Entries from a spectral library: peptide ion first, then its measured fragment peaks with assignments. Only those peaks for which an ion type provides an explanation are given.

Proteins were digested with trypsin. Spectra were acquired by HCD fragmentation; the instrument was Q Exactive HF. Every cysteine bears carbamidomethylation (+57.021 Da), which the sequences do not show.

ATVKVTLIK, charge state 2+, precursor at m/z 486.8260
72.082/53 immonium V
74.061/12 immonium T
84.082/51 immonium K-NH3
86.097/100 immonium L/I
129.103/38 y1-H2O
130.087/13 y1-NH3
145.098/4 a2
147.113/18 y1
173.092/8 b2
173.129/5 int(TV-CO)
201.124/8 int(TV)
215.139/5 int(TL)
228.171/6 int(VK)
254.150/6 b3-H2O
260.197/8 y2
400.784/3 y7^2
442.306/4 y8-H2O^2
499.326/3 b5
573.397/9 y5
600.377/4 b6
695.443/4 b7-H2O
701.491/11 y6
713.459/5 b7
800.560/4 y7
Assignment confidence: 0.99

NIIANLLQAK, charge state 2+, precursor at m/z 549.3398
84.045/6 immonium Q-NH3
84.082/11 immonium K-NH3
86.097/100 immonium L/I
87.056/5 a1
129.102/9 y1-H2O
200.140/76 a2
218.150/6 y2
228.135/40 b2
299.171/16 int(IAN)
313.224/4 a3
328.198/6 y3-H2O
329.181/6 y3-NH3
341.218/6 b3
346.209/9 y3
384.261/4 a4
412.255/7 b4
459.294/4 y4
686.412/6 y6
757.459/14 y7
870.541/14 y8
Assignment confidence: 0.99

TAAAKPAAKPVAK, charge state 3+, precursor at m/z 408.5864
129.103/100 y1-H2O
130.087/7 y1-NH3
145.097/38 a2
147.113/8 y1
173.092/19 b2
197.129/5 int(PV)
200.140/27 y2-H2O
201.124/7 y2-NH3
218.150/17 y2
226.121/4 b3-H2O
240.134/14 int(PAA)
244.129/5 b3
268.165/6 int(PVA)
271.177/5 int(AAK)
351.227/4 y11^3
368.230/17 int(AAKP)
391.250/20 y8^2
414.271/30 y4
455.299/5 y9^2
526.339/4 y11^2
613.406/4 y6
684.440/7 y7
781.493/56 y8
Assignment confidence: 0.99